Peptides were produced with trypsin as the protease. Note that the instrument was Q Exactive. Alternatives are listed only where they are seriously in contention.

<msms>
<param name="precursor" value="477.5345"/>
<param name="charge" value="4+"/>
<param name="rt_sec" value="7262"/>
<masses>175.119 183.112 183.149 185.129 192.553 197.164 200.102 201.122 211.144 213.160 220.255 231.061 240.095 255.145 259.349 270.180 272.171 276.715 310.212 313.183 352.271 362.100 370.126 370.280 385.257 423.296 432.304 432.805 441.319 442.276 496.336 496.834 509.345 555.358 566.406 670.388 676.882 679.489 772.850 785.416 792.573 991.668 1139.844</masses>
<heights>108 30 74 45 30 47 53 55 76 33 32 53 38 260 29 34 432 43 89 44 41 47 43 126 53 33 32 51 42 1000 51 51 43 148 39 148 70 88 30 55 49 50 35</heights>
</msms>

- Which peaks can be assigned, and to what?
  y1 +R	175.119
y2 +P	272.171
y3 +I	385.257
y4 +G	442.276
y5 +L	555.358
y6 +D	670.388
y7 +D	785.416
b3 +KKI	370.280
b6 +PLV	679.489
b7 +L	792.573
b8++ +A	432.304
b9 +Q	991.668
b9++	496.336
b12++ +MDD	676.882
y2-NH3	255.145
b3-H2O	352.271
b8-H2O++	423.296
int(IP-CO)	183.149
int(LA)	185.129
int(AQ)	200.102
int(IP)	211.144
int(LV)	213.160
int(DD)	231.061
int(PLV)	310.212
int(MDD)	362.100
b9++ M+1	496.834

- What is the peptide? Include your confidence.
  KKIPLVLAQMDDLGIPR
Estimated confidence: high

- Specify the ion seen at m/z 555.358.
  m/z 555.358: y5, the last 5 residues (LGIPR), charge 1+.

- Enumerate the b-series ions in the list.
  b3, b6, b7, b8, b9 and b12.

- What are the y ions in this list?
  y1, y2, y3, y4, y5, y6 and y7.